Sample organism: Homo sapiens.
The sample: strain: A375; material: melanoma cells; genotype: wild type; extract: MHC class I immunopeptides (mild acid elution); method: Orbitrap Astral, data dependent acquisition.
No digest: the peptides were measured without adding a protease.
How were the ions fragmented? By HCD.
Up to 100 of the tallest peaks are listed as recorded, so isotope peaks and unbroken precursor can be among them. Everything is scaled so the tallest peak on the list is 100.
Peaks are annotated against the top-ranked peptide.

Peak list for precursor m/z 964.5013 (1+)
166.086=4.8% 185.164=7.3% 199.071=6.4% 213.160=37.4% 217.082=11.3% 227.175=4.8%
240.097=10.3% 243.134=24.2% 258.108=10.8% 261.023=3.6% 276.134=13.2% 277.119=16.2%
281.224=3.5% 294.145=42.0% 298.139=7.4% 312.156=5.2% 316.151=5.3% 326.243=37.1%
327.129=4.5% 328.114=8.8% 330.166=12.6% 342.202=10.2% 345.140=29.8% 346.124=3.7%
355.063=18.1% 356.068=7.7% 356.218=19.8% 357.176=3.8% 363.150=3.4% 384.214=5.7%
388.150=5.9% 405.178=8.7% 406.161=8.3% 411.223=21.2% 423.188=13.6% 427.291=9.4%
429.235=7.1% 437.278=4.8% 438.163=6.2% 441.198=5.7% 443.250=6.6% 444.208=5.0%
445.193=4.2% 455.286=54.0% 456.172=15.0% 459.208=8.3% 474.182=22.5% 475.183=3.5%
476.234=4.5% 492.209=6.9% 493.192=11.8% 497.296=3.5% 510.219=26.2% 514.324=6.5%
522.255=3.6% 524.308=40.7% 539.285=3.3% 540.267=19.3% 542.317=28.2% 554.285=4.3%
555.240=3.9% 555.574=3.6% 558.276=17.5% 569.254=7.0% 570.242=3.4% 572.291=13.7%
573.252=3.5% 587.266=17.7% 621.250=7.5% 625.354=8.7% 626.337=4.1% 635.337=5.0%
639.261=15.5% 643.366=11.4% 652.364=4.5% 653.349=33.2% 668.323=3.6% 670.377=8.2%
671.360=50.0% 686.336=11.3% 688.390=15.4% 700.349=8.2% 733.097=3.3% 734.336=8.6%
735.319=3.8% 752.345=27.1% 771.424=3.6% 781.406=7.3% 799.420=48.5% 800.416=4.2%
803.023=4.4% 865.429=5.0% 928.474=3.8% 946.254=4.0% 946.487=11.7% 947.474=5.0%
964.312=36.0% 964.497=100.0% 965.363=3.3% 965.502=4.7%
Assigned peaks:
mz,ion
166.086,y1+ +F
294.145,y2+ +Q
423.188,y3+ +E
510.219,y4+ +S
639.261,y5+ +E
752.345,y6+ +L
865.429,y7+ +L
213.160,b2+ +VL
326.243,b3+ +L
455.286,b4+ +E
542.317,b5+ +S
671.360,b6+ +E
799.420,b7+ +Q
276.134,y2-H2O+
405.178,y3-H2O+
492.209,y4-H2O+
493.192,y4-NH3+
621.250,y5-H2O+
734.336,y6-H2O+
735.319,y6-NH3+
437.278,b4-H2O+
524.308,b5-H2O+
653.349,b6-H2O+
781.406,b7-H2O+
185.164,a2+
427.291,a4+
514.324,a5+
643.366,a6+
771.424,a7+
946.487,precursor-H2O+
947.474,precursor-NH3+
964.497,precursor+
199.071,internal ES-H2O
217.082,internal ES
227.175,internal LL
240.097,internal EQ-H2O
243.134,internal LE
258.108,internal EQ
312.156,internal LES-H2O
327.129,internal SEQ-H2O
328.114,internal ESE-H2O
330.166,internal LES
345.140,internal SEQ
346.124,internal ESE
356.218,internal LLE
443.250,internal LLES
459.208,internal LESE
474.182,internal ESEQ
475.183,internal ESEQ M+1
965.502,precursor+ M+1
Rank 1: VLLESEQF (0.99)
Modifications: none
Theoretical neutral mass: 963.4913 Da
Precursor error: +2.8 ppm
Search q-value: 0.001
Species: Homo sapiens
Order taken from the database: none